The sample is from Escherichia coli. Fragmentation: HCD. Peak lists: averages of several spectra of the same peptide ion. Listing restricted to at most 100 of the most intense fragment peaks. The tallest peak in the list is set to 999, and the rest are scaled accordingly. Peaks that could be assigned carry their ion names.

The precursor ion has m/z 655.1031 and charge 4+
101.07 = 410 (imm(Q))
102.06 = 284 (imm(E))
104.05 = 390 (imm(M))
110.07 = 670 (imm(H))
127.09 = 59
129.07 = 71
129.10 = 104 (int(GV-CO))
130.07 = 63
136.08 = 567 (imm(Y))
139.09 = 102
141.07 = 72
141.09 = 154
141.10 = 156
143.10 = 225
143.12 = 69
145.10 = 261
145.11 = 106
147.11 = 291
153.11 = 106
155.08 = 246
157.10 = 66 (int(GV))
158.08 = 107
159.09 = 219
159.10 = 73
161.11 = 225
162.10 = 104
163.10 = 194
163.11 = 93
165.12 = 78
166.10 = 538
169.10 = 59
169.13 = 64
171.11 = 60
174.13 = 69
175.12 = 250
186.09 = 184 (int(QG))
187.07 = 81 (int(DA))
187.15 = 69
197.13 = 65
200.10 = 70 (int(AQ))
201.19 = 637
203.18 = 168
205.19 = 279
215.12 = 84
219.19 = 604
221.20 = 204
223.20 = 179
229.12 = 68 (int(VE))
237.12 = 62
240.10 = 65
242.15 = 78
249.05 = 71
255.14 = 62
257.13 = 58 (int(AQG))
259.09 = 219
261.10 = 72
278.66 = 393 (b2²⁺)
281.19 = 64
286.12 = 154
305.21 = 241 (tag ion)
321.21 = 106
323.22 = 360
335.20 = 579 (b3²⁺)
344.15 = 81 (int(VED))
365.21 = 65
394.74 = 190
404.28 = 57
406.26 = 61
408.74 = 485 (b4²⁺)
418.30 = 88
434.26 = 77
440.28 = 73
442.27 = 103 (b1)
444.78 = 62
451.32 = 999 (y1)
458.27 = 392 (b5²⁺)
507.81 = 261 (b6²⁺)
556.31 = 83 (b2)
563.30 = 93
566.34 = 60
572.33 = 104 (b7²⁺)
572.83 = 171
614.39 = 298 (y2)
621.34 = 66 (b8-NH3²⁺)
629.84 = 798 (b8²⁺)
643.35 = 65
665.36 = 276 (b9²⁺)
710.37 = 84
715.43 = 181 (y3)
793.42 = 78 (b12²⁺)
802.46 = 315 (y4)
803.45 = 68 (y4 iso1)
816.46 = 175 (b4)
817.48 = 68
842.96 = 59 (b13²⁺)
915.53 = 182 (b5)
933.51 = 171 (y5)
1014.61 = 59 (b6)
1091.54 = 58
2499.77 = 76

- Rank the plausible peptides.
  [iTRAQ8plex]-HNLFVVEDAAQGVMSTYK[iTRAQ8plex] [near certain]

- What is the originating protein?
  dTDP-4-amino-4,6-dideoxygalactose transaminase (wecE, P27833), residues 145 to 162.

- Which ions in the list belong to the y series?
  y1, y2, y3, y4 and y5.

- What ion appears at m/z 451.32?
  mz=451.32; ion=y1; description=the last residue (K), charge 1+